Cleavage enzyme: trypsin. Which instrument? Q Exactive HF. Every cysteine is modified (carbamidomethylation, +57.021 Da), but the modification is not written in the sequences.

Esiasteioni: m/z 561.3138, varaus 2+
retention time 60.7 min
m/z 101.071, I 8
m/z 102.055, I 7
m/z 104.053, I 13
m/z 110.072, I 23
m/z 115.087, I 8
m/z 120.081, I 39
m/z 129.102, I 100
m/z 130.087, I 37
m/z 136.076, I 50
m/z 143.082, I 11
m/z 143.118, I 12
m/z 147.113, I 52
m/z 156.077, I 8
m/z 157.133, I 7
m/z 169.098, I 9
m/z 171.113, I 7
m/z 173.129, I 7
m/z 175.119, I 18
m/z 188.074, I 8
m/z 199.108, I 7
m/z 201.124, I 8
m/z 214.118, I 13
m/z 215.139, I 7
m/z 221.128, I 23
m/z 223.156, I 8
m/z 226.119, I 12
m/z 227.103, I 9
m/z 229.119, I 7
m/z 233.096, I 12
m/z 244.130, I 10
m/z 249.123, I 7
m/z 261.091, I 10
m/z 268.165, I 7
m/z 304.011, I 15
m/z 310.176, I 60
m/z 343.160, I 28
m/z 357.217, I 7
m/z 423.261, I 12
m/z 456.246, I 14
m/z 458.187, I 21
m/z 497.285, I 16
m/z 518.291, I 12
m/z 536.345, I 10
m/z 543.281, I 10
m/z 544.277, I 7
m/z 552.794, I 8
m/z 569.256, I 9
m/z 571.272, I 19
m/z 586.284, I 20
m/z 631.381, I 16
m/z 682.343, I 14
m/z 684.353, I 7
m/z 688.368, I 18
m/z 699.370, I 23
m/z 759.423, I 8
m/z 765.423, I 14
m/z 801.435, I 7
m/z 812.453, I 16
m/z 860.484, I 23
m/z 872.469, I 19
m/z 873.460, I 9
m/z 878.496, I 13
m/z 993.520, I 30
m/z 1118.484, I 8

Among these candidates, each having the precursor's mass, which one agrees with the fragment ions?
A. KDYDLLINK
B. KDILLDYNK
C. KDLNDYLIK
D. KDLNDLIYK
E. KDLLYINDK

Answer: D
Match counts for b and y ions: 4 for A, 6 for B, 8 for C, 12 for D and 7 for E.

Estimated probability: 0.99
Assigned peaks:
y1-H2O	129.10
y1-NH3	130.09
imm(Y)	136.08
y1	147.11
internal DL-CO	201.12
b2-H2O	226.12
b2-NH3	227.10
internal DL	229.12
b2	244.13
y2	310.18
internal DLN	343.16
b3	357.22
y3	423.26
internal LNDL	456.25
internal DLND	458.19
y4	536.35
b5-NH3	569.26
b5	586.28
b6-NH3	682.34
b6	699.37
y6	765.42
b7	812.45
y7-H2O	860.48
y7	878.50
y8	993.52